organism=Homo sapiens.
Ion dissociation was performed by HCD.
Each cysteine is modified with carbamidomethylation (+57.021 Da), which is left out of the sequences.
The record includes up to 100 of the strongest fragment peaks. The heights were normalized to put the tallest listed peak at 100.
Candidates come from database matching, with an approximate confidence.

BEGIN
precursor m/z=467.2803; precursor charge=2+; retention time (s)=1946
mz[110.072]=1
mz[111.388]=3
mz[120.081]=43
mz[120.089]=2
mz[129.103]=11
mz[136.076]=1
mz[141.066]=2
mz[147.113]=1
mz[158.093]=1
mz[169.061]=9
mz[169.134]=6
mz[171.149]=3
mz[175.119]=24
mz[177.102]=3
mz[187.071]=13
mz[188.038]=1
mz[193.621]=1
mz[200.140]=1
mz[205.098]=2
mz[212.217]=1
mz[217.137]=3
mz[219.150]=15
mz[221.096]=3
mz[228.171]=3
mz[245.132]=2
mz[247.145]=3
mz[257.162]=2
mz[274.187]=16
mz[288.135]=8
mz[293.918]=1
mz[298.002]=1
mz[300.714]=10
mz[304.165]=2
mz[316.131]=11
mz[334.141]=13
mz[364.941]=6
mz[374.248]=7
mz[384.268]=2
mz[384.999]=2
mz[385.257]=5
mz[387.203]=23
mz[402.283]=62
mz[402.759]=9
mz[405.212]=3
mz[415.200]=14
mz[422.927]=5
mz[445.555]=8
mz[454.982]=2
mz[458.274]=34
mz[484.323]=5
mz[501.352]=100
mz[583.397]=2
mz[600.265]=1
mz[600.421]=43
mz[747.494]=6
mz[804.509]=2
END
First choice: EGFVVKVR
Certainty: 99%
Modified residues: none | Molecular formula: C43H72N12O11 | Calculated monoisotopic mass: 932.5444 Da | Backbone bonds with an ion: 7 of 7 | Measured neutral mass: 932.546 Da | Order not fixed by the main ion series: none
What each peak is: y1 at 175.12; y2 at 274.19; y3 at 402.28; y4 at 501.35; y5 at 600.42; y5^2+ at 300.71; y6 at 747.49; y6^2+ at 374.25; y7 at 804.51; y7^2+ at 402.76; b2 at 187.07; b3 at 334.14; y1-17 at 158.09; y2-17 at 257.16; y3-17 at 385.26; y4-17 at 484.32; y5-17 at 583.40; b2-18 at 169.06; b3-18 at 316.13; b4-18 at 415.20; precursor-18^2+ at 458.27; int. GF-28 at 177.10; int. GF at 205.10; int. FV-28 at 219.15; int. VK at 228.17; int. FV at 247.15; int. GFV at 304.17; F immonium at 120.08